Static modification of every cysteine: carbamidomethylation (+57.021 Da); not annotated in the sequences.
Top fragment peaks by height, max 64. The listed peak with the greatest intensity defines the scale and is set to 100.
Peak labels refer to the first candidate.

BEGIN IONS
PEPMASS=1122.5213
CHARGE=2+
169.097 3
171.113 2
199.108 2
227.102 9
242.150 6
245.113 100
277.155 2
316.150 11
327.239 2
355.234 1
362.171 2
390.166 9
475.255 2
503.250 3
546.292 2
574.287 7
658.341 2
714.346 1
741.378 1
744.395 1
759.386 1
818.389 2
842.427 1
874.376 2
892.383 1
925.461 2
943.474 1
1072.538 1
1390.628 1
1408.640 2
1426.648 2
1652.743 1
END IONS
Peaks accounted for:
m/z 245.113: y2 +PE
m/z 316.150: y3 +A
m/z 818.389: y7
m/z 171.113: b2 +GI
m/z 242.150: b3 +A
m/z 355.234: b4 +I
m/z 658.341: b7 +SDT
m/z 759.386: b8 +T
m/z 1426.648: b14
m/z 1652.743: b16 +PE
m/z 227.102: y2-H2O
m/z 574.287: y5-H2O
m/z 741.378: b8-H2O
m/z 842.427: b9-H2O
m/z 943.474: b10-H2O
m/z 1408.640: b14-H2O
m/z 327.239: a4
m/z 169.097: internal AP
m/z 199.108: internal TP
m/z 277.155: internal YL
m/z 390.166: internal PEY
m/z 503.250: internal PEYL
Top candidate: GIAISDTTTTFCGTPEYLAPE
Certainty: 0.90
Modified residues: only the fixed ones | Monoisotopic mass: 2243.0304 Da | Precursor error: -1.0 ppm | Intensity explained: 92% | Bonds covered: 9 of 20 | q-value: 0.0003 | Source protein: Serine/threonine-protein kinase Sgk3 (SGK3, Q96BR1) | Location: 311-331 | Observed mass: 2243.028 Da | Order taken from the database: G1-I2, S5-T7, T9-T14, P15-E16, Y17-L18, P20-E21

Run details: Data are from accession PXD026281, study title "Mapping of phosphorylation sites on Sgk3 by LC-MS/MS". Biological source: Homo sapiens. Recorded for this sample: strain: HEK 293T cells (expression host); material: purified recombinant Sgk3 protein; extract: GluC digest. enzyme=Glu-C. Acquisition instrument: Q Exactive. Fragments with a clear isotope pattern were recalculated as singly charged ions.